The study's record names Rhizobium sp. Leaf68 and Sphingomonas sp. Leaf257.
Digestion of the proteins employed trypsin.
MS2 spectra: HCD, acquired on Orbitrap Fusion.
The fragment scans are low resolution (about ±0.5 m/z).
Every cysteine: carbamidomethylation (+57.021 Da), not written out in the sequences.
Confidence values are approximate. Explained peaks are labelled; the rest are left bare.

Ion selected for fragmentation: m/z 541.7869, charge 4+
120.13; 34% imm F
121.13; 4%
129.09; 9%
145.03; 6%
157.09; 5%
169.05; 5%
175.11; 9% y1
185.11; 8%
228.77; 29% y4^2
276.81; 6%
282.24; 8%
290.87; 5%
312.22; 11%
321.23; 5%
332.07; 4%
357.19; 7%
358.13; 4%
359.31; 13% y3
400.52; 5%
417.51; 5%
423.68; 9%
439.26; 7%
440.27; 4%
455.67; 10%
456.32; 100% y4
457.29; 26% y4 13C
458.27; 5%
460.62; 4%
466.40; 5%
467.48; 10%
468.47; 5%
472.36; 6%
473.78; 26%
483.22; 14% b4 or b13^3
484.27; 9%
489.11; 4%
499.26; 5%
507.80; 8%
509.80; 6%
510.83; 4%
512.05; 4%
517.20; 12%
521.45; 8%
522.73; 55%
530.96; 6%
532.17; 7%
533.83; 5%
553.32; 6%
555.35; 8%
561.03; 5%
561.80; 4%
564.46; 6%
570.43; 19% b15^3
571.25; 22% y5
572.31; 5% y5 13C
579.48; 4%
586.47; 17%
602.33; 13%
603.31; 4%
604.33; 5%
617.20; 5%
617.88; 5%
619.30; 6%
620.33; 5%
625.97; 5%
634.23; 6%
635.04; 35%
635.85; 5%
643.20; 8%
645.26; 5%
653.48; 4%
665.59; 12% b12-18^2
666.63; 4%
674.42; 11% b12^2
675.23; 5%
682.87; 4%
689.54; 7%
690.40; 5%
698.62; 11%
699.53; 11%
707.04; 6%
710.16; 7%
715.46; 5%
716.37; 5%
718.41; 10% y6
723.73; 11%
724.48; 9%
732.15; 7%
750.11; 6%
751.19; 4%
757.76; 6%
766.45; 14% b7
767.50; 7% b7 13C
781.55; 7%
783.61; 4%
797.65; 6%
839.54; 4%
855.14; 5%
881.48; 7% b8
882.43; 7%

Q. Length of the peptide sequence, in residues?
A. Residue count: 19.

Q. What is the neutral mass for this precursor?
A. Neutral mass = 4 × (m/z − 1.00728) = 2163.118 Da.

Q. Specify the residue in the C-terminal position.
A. Arginine [R].

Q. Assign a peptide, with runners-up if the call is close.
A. VLRNPADDHSKNVFDPAIR
Estimated probability: 0.99
Competing matches: none

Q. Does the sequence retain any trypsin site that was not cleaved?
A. n = 2; after R3 and K11.

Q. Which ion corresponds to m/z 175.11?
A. m/z 175.11 corresponds to y1, i.e. the last residue (R), charge 1+.